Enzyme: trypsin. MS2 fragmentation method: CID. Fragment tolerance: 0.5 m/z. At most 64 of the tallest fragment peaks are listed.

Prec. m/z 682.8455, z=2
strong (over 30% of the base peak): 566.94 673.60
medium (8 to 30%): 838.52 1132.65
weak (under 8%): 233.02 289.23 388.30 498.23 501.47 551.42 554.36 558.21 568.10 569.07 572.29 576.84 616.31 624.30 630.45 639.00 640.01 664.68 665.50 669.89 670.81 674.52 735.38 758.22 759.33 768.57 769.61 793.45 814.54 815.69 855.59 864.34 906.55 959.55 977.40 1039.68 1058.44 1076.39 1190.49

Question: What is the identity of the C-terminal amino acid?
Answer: Arginine, i.e. R.

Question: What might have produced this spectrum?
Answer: TMPELYEIVNR
Probability correct: 0.99
Runners-up: -

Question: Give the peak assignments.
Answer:
566.94  y9 2+
673.60  parent-H2O 2+
1132.65  y9
793.45  y6
630.45  y5
388.30  y3
906.55  y7
977.40  b8
289.23  y2
501.47  y4
735.38  b6
572.29  b5

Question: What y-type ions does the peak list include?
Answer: y2, y3, y4, y5, y6, y7 and y9.

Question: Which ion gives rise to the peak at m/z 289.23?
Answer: The m/z 289.23 peak is y2, meaning the last 2 residues (NR), charge 1+.

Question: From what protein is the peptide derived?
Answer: alpha-L-fucosidase (A0A8W8MPX4), residues 201 to 211 (other genes whose proteins hold it: 2).